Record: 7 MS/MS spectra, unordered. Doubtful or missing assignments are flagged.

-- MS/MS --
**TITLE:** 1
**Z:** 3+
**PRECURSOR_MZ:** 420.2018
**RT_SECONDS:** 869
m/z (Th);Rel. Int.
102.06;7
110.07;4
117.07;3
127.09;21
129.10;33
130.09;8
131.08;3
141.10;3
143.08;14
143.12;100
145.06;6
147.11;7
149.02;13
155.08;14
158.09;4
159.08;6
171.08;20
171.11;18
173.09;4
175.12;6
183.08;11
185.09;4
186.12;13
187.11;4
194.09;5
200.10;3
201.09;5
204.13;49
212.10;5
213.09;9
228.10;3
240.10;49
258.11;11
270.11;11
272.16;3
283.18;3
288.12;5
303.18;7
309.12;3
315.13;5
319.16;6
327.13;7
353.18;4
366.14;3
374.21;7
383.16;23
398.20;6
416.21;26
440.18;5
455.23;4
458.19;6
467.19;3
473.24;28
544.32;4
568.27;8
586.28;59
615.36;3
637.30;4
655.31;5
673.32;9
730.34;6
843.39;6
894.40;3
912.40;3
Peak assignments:
* 117.07 = internal GS-CO
* 127.09 = internal GP-CO
* 129.10 = y1-H2O
* 130.09 = y1-NH3
* 131.08 = internal TG-CO
* 143.08 = internal P[Oxidation]G-CO
* 143.12 = a2
* 145.06 = internal GS
* 147.11 = y1
* 155.08 = internal GP
* 159.08 = internal TG
* 171.08 = internal P[Oxidation]G
* 171.11 = b2
* 173.09 = internal SP[Oxidation]-CO
* 183.08 = internal SP[Oxidation]-H2O
* 185.09 = internal PD-CO
* 186.12 = y2-H2O
* 187.11 = y2-NH3
* 201.09 = internal SP[Oxidation]
* 204.13 = y2
* 213.09 = internal PD
* 240.10 = internal GSP[Oxidation]-H2O
* 258.11 = internal GSP[Oxidation]
* 270.11 = internal GPD
* 272.16 = b3
* 315.13 = internal GSP[Oxidation]G
* 319.16 = y3
* 327.13 = internal GPDG
* 383.16 = internal P[Oxidation]GPD
* 398.20 = b5-H2O
* 416.21 = b5
* 440.18 = internal P[Oxidation]GPDG
* 455.23 = y5-H2O
* 473.24 = y5
* 568.27 = b7-H2O
* 586.28 = b7
* 655.31 = b8-H2O
* 673.32 = b8
* 730.34 = y8
* 843.39 = b10
* 912.40 = y10-H2O
Proposed peptide: GLTGSP[Oxidation]GSP[Oxidation]GPDGK (confidence 0.75)

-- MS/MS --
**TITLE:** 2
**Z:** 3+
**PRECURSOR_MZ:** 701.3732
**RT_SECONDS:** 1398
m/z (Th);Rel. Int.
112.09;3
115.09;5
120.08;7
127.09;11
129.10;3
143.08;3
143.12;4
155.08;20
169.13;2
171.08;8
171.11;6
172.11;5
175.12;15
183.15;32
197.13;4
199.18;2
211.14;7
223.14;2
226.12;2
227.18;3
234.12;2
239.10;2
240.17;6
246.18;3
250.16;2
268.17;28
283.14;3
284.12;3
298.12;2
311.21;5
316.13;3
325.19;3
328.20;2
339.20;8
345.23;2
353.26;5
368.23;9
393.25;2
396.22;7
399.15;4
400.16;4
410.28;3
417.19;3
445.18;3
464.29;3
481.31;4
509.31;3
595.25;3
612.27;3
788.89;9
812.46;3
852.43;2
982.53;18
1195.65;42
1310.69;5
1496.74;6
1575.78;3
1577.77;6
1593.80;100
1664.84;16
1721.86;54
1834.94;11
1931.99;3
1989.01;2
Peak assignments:
* 112.09 = imm(R-NH3)
* 127.09 = internal GP-CO
* 143.08 = internal P[Oxidation]G-CO
* 143.12 = a2
* 155.08 = internal GP
* 171.08 = internal P[Oxidation]G
* 171.11 = b2
* 175.12 = y1
* 183.15 = internal PL-CO
* 211.14 = internal PL
* 226.12 = internal GAP
* 240.17 = a3
* 250.16 = b3-H2O
* 268.17 = b3
* 283.14 = internal GAPG
* 284.12 = internal PGE
* 325.19 = internal GPLG
* 328.20 = y3-NH3
* 339.20 = internal PLGA
* 345.23 = y3
* 399.15 = internal PGED
* 481.31 = a6
* 509.31 = b6
* 612.27 = internal PGEDGR
* 788.89 = y16-NH3++
* 812.46 = y8
* 852.43 = y18-H2O++
* 982.53 = y10
* 1195.65 = y12
* 1310.69 = y13
* 1496.74 = y15
* 1575.78 = y16-H2O
* 1593.80 = y16
* 1664.84 = y17
* 1721.86 = y18
* 1834.94 = y19
* 1931.99 = y20
* 1989.01 = y21
Proposed peptide: LGPLGAPGEDGRP[Oxidation]GPP[Oxidation]GSIGIR (confidence 0.70)

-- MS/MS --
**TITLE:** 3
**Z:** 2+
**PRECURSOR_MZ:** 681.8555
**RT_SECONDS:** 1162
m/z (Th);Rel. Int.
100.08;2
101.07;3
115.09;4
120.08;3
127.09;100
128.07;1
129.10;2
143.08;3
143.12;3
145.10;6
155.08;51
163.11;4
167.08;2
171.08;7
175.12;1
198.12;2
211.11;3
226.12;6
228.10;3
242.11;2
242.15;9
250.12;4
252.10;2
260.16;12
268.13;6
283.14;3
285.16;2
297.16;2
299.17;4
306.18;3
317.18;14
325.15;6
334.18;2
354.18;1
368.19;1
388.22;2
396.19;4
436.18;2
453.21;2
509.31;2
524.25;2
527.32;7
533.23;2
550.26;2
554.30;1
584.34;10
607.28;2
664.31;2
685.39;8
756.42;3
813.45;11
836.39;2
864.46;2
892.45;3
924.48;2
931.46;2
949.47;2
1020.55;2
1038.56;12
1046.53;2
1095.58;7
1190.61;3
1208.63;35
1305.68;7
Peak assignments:
* 101.07 = imm(Q)
* 127.09 = a2
* 129.10 = y1-H2O
* 143.08 = internal P[Oxidation]G-CO
* 155.08 = b2
* 171.08 = internal P[Oxidation]G
* 198.12 = internal PQ-CO
* 211.11 = internal PP[Oxidation]
* 226.12 = internal PQ
* 242.15 = y2-H2O
* 250.12 = b3-H2O
* 260.16 = y2
* 268.13 = b3
* 283.14 = internal GPQ
* 297.16 = a4
* 299.17 = y3-H2O
* 317.18 = y3
* 325.15 = b4
* 354.18 = internal PQGA
* 396.19 = internal P[Oxidation]GPQ
* 453.21 = internal P[Oxidation]GPQG
* 524.25 = internal P[Oxidation]GPQGA
* 527.32 = y5
* 533.23 = b6-NH3
* 550.26 = b6
* 584.34 = y6
* 607.28 = b7
* 685.39 = y7
* 756.42 = y8
* 813.45 = y9
* 836.39 = b10
* 924.48 = y10-NH3
* 1020.55 = y11-H2O
* 1038.56 = y11
* 1046.53 = b12
* 1095.58 = y12
* 1190.61 = y13-H2O
* 1208.63 = y13
* 1305.68 = y14
Proposed peptide: GPP[Oxidation]GPQGATGPLGP[Oxidation]K (confidence 0.75)

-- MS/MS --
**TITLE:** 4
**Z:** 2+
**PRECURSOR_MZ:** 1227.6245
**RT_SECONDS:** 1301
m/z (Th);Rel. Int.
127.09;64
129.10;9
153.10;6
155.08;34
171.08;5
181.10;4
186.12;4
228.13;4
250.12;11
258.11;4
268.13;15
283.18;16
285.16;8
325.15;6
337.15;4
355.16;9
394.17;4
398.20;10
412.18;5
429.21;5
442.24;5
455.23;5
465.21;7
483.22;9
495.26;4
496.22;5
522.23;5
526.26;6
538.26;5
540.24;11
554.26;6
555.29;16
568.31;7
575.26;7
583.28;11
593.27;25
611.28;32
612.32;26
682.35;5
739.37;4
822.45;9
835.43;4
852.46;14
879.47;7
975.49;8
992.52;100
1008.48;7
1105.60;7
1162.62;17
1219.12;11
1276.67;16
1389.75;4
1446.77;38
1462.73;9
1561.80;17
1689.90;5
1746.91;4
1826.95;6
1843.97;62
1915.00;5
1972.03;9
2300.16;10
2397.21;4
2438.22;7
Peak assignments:
* 127.09 = a2
* 155.08 = b2
* 171.08 = internal P[Oxidation]G
* 186.12 = internal GK
* 228.13 = internal LN
* 250.12 = b3-H2O
* 258.11 = internal P[Oxidation]GS
* 268.13 = b3
* 283.18 = internal PGK
* 285.16 = internal GLN
* 325.15 = b4
* 355.16 = internal PP[Oxidation]GS
* 394.17 = b5-H2O
* 398.20 = internal PGKD
* 412.18 = b5
* 442.24 = y4
* 455.23 = a6
* 465.21 = b6-H2O
* 483.22 = b6
* 522.23 = b7-H2O
* 538.26 = y5-NH3
* 540.24 = b7
* 555.29 = y5
* 568.31 = internal PGKDGL
* 583.28 = a8
* 593.27 = b8-H2O
* 611.28 = b8
* 612.32 = y6
* 822.45 = y8
* 879.47 = y9
* 975.49 = y10-NH3
* 992.52 = y10
* 1008.48 = b12
* 1105.60 = y11
* 1162.62 = y12
* 1219.12 = parent-NH3++
* 1276.67 = y13
* 1389.75 = y14
* 1446.77 = y15
* 1462.73 = b17
* 1561.80 = y16
* 1689.90 = y17
* 1746.91 = y18
* 1826.95 = y19-NH3
* 1843.97 = y19
* 1915.00 = y20
* 1972.03 = y21
* 2300.16 = y25
* 2397.21 = y26
Proposed peptide: GPP[Oxidation]GSAGAPGKDGLNGLP[Oxidation]GPIGP[Oxidation]P[Oxidation]GPR (confidence 0.65)

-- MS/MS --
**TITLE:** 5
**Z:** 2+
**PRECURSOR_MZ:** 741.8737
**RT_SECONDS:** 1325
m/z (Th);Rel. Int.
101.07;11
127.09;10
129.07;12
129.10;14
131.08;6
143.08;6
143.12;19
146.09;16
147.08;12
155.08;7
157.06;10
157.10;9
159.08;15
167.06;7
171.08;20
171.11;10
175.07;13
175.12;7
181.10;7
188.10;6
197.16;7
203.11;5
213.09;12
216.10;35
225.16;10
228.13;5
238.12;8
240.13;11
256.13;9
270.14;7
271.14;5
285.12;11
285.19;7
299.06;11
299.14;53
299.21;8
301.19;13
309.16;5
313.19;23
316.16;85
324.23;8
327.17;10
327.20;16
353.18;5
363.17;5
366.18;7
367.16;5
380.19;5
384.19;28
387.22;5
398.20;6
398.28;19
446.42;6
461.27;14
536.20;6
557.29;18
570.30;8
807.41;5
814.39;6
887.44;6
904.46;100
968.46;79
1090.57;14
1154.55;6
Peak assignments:
* 131.08 = a2
* 159.08 = b2
* 175.12 = y1
* 188.10 = a3
* 216.10 = b3
* 398.20 = b5-H2O
* 570.30 = y6
* 807.41 = y9-CH4SO
* 814.39 = y8
* 904.46 = y10-CH4SO
* 968.46 = y10
* 1090.57 = y12-CH4SO
* 1154.55 = b13
Proposed peptide: SAGISVPGPM[Oxidation]GPSGPR (confidence 0.20) or SAGISVPGP[Oxidation]MGPSGPR (confidence 0.10) or SAGISVP[Oxidation]GPMGPSGPR (confidence 0.05)
Same sequence; the site is what is uncertain.

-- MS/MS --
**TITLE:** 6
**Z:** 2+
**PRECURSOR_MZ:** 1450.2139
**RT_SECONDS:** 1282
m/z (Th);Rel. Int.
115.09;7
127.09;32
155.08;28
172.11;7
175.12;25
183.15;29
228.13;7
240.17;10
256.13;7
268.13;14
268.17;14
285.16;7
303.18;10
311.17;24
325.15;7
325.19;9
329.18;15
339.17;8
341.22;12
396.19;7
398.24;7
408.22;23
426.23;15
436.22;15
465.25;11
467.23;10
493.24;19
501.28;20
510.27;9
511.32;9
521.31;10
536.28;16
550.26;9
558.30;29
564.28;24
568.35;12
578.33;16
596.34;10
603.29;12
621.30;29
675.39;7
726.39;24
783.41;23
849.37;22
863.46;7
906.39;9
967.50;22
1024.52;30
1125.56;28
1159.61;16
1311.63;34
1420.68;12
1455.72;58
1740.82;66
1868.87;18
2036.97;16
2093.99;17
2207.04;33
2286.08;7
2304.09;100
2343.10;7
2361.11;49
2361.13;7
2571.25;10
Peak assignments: nothing assigned
Proposed peptide: unknown

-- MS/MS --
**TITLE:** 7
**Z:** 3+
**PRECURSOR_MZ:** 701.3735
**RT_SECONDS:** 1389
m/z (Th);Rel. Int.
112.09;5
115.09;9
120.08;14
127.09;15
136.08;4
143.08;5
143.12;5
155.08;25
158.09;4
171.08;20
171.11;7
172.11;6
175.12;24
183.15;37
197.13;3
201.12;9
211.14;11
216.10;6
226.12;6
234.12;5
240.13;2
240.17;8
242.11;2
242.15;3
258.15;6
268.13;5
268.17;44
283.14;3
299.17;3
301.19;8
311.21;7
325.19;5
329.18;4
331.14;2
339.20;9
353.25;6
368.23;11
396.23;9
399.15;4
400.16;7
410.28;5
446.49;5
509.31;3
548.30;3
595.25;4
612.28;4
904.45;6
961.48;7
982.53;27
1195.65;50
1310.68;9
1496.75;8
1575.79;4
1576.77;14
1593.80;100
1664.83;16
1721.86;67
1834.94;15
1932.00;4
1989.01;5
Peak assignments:
* 112.09 = imm(R-NH3)
* 127.09 = internal GP-CO
* 143.08 = internal P[Oxidation]G-CO
* 143.12 = a2
* 155.08 = internal GP
* 158.09 = y1-NH3
* 171.08 = internal P[Oxidation]G
* 171.11 = b2
* 175.12 = y1
* 183.15 = internal PL-CO
* 201.12 = internal SI
* 211.14 = internal PL
* 226.12 = internal GAP
* 240.13 = internal GSI-H2O
* 240.17 = a3
* 242.15 = internal LGA
* 258.15 = internal GSI
* 268.13 = internal P[Oxidation]GP
* 268.17 = b3
* 283.14 = internal GAPG
* 325.19 = internal GPLG
* 339.20 = internal PLGA
* 399.15 = internal PGED
* 509.31 = b6
* 612.28 = internal PGEDGR
* 982.53 = y10
* 1195.65 = y12
* 1310.68 = y13
* 1496.75 = y15
* 1575.79 = y16-H2O
* 1576.77 = y16-NH3
* 1593.80 = y16
* 1664.83 = y17
* 1721.86 = y18
* 1834.94 = y19
* 1932.00 = y20
* 1989.01 = y21
Proposed peptide: LGPLGAPGEDGRP[Oxidation]GPP[Oxidation]GSIGIR (confidence 0.65)

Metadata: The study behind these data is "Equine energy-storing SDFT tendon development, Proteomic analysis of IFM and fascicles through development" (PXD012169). Source species: Equus caballus. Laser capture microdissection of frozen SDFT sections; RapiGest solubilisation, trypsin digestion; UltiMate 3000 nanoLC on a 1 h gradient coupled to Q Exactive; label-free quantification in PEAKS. Digested with trypsin. Measured on Q Exactive.